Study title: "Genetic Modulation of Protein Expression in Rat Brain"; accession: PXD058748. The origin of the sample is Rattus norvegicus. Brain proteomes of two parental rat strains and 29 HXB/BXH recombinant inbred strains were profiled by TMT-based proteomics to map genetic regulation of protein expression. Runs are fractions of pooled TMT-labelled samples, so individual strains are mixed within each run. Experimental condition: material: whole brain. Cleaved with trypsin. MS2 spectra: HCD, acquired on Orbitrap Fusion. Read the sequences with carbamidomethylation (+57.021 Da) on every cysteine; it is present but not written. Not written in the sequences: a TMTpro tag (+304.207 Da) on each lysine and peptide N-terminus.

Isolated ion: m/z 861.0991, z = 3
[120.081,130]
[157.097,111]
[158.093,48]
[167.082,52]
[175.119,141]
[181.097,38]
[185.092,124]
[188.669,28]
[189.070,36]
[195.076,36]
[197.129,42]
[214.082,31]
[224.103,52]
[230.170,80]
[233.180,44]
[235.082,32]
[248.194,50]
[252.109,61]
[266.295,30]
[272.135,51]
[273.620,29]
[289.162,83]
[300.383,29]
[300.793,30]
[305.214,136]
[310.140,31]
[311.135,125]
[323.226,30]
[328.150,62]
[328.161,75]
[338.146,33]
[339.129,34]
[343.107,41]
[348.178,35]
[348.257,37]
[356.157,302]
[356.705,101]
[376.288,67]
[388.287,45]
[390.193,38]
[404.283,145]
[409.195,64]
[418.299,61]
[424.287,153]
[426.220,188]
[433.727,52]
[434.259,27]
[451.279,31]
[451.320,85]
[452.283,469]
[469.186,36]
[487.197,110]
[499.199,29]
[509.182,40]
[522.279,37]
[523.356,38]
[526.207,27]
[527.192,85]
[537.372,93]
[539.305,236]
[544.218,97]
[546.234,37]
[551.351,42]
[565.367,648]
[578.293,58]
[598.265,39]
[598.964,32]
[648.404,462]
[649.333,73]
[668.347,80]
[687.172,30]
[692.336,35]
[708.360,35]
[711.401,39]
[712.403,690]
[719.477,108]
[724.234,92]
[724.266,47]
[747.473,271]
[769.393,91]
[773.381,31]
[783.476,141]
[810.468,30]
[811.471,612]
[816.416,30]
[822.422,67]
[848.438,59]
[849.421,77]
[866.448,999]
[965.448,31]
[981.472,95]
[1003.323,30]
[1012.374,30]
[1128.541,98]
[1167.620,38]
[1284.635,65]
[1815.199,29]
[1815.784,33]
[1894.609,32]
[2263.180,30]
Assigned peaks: y(1) = 175.119, y(2) = 289.162, y(3) = 426.220, y(4) = 539.305, y(5) = 668.347, y(6) = 769.393, y(7) = 866.448, y(7)^2 = 433.727, y(8) = 981.472, y(9) = 1128.541, y(11) = 1284.635, b(1) = 452.283, b(2) = 565.367, b(3) = 712.403, b(4) = 811.471, y(1)-NH3 = 158.093, y(2)-NH3 = 272.135, y(3)-NH3 = 409.195, y(4)-NH3 = 522.279, y(7)-H2O = 848.438, y(7)-NH3 = 849.421, b(3)-CH4SO = 648.404, b(4)-CH4SO = 747.473, a(1) = 424.287, a(2) = 537.372, a(4) = 783.476, int(GV) = 157.097, int(PS-H2O) = 167.082, int(PS) = 185.092, int(MG) = 189.070, int(VP) = 197.129, int(HN) = 252.109, int(PTE-H2O) = 310.140, int(PTE) = 328.150, int(PSGN) = 356.157, int(PSGNM) = 487.197, int(PSGNMG) = 544.218, int(PTEIH) = 578.293, int(PTEIHN) = 692.336, immonium F = 120.081, cleaved tag = 305.214
Putative IDs:
1. FIM(ox)VPSGNMGVFDPTEIHNR - 99%
PTMs: oxidation on M3; Elemental formula: C108[13C]7H178N28[15N]2O33S2; Calculated monoisotopic mass: 2580.2790 Da; Intensity explained: 73%; Residues the ladder does not order: P5-M9, G10-V11